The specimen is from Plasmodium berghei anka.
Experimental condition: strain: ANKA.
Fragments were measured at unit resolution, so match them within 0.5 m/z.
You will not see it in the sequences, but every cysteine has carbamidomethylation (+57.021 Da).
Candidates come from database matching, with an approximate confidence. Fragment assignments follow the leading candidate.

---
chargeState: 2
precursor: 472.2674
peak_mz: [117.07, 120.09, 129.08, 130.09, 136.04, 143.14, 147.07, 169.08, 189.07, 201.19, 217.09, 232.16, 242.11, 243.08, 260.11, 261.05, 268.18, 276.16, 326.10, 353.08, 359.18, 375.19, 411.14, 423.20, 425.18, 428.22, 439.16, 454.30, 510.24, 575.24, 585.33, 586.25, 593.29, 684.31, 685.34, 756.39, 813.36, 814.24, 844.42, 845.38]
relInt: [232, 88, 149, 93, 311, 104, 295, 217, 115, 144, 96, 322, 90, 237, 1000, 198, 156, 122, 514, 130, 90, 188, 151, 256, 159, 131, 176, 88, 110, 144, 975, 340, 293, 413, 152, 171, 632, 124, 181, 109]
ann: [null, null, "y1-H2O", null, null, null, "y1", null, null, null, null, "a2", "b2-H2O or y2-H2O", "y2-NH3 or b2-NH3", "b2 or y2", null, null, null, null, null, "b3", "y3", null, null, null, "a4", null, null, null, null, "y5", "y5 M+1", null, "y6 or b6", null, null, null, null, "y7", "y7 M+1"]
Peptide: VCVPIDIK
Reliability: confident, 99%
Modified residues: only the fixed ones; Chemical formula: C42H74N10O12S; Mass error: -0.6 ppm; Backbone bonds with an ion: 4 of 7; Neutral mass: 942.520 Da